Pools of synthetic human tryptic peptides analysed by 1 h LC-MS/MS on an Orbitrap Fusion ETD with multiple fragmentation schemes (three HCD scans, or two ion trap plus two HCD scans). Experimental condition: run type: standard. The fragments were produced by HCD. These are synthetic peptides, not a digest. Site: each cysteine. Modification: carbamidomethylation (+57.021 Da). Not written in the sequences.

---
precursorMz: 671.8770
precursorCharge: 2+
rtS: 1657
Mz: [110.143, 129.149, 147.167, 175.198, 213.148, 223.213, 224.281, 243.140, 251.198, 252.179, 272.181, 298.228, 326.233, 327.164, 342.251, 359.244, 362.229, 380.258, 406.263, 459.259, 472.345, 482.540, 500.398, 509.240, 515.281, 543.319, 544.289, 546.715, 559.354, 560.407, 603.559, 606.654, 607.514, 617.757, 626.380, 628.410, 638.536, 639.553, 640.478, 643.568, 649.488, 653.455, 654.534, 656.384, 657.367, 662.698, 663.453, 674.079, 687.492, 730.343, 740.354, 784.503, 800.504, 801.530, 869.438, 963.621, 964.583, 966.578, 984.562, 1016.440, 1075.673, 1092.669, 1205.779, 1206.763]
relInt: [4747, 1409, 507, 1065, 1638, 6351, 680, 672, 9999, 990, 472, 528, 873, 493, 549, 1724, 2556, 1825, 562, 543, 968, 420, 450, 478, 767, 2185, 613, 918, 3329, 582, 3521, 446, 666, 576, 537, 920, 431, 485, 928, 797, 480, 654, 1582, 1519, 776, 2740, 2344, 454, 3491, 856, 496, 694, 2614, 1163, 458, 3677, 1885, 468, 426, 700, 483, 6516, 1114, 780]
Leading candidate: HLEYLKSLPSR
Match probability: 0.60
Other possibilities: something else (confidence 0.40)
Annotated peaks: y7 (800.504), b8 (984.562)